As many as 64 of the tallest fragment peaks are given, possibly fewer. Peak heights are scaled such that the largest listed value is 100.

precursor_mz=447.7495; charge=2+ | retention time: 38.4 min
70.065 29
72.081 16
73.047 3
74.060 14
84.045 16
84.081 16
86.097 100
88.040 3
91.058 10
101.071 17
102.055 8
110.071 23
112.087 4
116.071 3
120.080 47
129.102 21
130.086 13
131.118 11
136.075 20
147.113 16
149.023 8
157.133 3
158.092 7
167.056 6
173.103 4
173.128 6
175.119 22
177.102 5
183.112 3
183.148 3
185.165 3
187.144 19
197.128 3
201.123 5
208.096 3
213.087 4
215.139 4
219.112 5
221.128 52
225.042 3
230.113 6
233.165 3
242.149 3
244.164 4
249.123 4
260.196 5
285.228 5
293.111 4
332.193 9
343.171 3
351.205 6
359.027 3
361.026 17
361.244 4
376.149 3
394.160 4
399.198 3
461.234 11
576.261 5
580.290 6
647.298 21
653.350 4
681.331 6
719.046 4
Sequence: LQYETLK (very likely)
Molecular formula: C41H67N9O13; Calculated mass: 893.4858 Da; Precursor mass error: -1.5 ppm; Share of listed intensity explained: 38%; Protein: Nucleosome assembly protein (A0A5K4F8R8); Location: 53-59; Taxon: Schistosoma mansoni
Peaks accounted for:
70.065 29 ?
72.081 16 ?
73.047 3 ?
74.060 14 immonium T
84.045 16 immonium E-H2O
84.081 16 immonium K-NH3
86.097 100 immonium L/I
88.040 3 ?
91.058 10 ?
101.071 17 immonium Q
102.055 8 immonium E
110.071 23 ?
112.087 4 ?
116.071 3 ?
120.080 47 ?
129.102 21 y1-H2O
130.086 13 y1-NH3
131.118 11 ?
136.075 20 immonium Y
147.113 16 y1
149.023 8 ?
157.133 3 ?
158.092 7 ?
167.056 6 ?
173.103 4 ?
173.128 6 ?
175.119 22 ?
177.102 5 ?
183.112 3 ?
183.148 3 ?
185.165 3 ?
187.144 19 ?
197.128 3 ?
201.123 5 ?
208.096 3 ?
213.087 4 ?
215.139 4 ?
219.112 5 ?
221.128 52 ?
225.042 3 ?
230.113 6 ?
233.165 3 ?
242.149 3 b2
244.164 4 ?
249.123 4 ?
260.196 5 y2
285.228 5 ?
293.111 4 ?
332.193 9 ?
343.171 3 ?
351.205 6 ?
359.027 3 ?
361.026 17 ?
361.244 4 y3
376.149 3 int(YET-H2O)
394.160 4 int(YET)
399.198 3 ?
461.234 11 ?
576.261 5 ?
580.290 6 ?
647.298 21 ?
653.350 4 y5
681.331 6 ?
719.046 4 ?

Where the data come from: Material from Schistosoma mansoni was analysed. Experimental condition: material: male posterior third (back end); time: adult, 45 days after mouse infection; sex: male. Digestion was done with trypsin.